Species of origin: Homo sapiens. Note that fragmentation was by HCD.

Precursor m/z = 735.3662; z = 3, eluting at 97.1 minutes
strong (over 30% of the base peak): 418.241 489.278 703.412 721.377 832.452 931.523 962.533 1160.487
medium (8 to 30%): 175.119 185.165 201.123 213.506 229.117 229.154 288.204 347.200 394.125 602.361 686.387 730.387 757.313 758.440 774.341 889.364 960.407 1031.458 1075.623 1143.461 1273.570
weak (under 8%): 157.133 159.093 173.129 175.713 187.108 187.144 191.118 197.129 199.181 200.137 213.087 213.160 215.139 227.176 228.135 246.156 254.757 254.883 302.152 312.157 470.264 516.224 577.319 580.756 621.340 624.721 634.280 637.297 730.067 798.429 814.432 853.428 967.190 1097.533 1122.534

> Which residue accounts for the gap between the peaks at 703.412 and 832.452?
The residue mass of glutamate (E) is 129.043, which matches the gap of 129.040.

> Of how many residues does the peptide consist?
Number of residues: 22.

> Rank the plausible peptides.
VGMASDNVDAAELVETIAATAR - 0.99

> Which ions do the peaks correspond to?
832.452 y8+
489.278 y5+
1160.487 b12+
931.523 y9+
703.412 y7+
418.241 y4+
175.119 y1+
1273.570 b13+
602.361 y6+
960.407 b10+
201.123 VE-CO internal
347.200 y3+
185.165 LV-CO internal
757.313 b8-NH3+
889.364 b9+
774.341 b8+
1143.461 b12-NH3+
686.387 y7-NH3+
229.117 VE internal
215.139 TI internal
814.432 y8-H2O+
197.129 TI-H2O internal
187.144 TI-CO internal
246.156 y2+
213.160 LV internal

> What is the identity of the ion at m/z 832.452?
The ion observed at m/z 832.452 is y8+. It represents the last 8 residues (ETIAATAR), charge 1+.